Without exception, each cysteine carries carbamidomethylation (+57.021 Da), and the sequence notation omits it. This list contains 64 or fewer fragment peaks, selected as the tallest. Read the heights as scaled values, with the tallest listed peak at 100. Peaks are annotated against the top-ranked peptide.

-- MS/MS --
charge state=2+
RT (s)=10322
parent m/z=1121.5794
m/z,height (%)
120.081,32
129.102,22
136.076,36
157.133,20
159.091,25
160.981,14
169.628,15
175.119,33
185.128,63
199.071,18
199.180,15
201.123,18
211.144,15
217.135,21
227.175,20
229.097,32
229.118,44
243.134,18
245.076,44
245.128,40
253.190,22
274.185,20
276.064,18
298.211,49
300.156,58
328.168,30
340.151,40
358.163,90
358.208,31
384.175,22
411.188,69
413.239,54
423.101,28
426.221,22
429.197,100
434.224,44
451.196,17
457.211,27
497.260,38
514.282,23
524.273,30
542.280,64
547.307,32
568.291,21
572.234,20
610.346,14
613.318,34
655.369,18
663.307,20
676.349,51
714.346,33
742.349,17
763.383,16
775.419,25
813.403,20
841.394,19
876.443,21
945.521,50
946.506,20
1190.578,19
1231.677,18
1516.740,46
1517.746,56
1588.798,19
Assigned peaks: 434.22: y4; 547.31: y5 +I; 676.35: y6 +E; 775.42: y7 +V; 945.52: y9 +GL; 1516.74: y14; 245.08: b2 +ED; 358.16: b3 +L; 429.20: b4 +A; 542.28: b5 +L; 655.37: b6 +L; 129.10: y1-H2O; 340.15: b3-H2O; 411.19: b4-H2O; 524.27: b5-H2O; 298.21: int. LAL; 300.16: int. DLA; 328.17: int. PMV; 413.24: int. DLAL; 457.21: int. PMVE; 572.23: int. PMVED; 1517.75: y14 M+1
Top hit: EDLALLAPMVEDGLVEISAEK
Confidence in the match: high
Modifications: none
Formula: C98H164N22O35S
Calculated mass: 2241.1450 Da
Mass error: -0.3 ppm
Bonds covered: 11 of 20
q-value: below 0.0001
Source protein: Coproporphyrinogen-III oxidase (hemN, B4EZI7)
Protein positions: 402-422
Organism: Proteus mirabilis

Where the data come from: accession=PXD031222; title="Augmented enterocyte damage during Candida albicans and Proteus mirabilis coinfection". Organisms in this study: Candida albicans and Proteus mirabilis HI4320. Conditions of this sample: strain: HI4320; medium: KBM cell culture medium; treatment: none (unconditioned medium); time: 5 h. Digestion of the proteins employed trypsin. For these measurements the instrument was Q Exactive HF.